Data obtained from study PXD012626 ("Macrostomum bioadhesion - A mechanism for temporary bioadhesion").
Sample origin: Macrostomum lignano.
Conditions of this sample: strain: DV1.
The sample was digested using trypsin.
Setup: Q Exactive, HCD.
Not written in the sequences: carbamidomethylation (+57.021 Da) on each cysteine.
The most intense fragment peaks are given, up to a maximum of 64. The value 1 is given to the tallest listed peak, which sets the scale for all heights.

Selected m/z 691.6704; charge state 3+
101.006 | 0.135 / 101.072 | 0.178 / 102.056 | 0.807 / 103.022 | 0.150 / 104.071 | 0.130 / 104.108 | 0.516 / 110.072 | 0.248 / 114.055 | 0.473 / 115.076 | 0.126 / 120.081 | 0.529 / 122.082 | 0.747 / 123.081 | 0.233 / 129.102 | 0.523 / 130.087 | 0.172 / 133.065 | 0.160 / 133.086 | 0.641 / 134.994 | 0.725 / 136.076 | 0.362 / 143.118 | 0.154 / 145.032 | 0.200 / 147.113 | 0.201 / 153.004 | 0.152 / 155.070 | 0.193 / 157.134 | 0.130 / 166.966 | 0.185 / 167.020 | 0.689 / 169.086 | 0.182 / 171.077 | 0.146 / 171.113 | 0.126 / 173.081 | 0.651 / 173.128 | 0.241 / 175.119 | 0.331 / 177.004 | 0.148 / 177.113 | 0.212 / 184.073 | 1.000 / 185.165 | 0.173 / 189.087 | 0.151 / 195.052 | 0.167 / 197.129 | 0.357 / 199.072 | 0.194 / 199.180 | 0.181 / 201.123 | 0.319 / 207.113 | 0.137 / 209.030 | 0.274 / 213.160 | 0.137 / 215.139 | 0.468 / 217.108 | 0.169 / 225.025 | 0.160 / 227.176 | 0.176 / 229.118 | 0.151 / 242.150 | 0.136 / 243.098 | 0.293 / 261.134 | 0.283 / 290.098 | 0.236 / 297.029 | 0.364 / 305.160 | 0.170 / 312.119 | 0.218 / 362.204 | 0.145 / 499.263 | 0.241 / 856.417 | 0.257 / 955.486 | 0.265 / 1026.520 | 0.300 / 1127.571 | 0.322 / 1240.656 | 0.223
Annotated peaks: E immonium = 102.056, H immonium = 110.072, b1 = 114.055, y1-H2O = 129.102, y1-NH3 = 130.087, y1 = 147.113, b2 = 243.098, b3-H2O = 312.119, y4 = 362.204, y5 = 499.263, y8 = 856.417, y9 = 955.486, y10 = 1026.520, y11 = 1127.571, y12 = 1240.656
Match: [+42.0106]-AESTSSDILTAVDELHSAGK
Estimated probability: 99%
Modifications: acetylation on the N-terminus | Molecular formula: C86H141N23O36 | Mass error: -0.8 ppm | Measured neutral mass: 2071.989 Da | Residues whose order the peaks leave open: S3-I8, D13-L15, S17-G19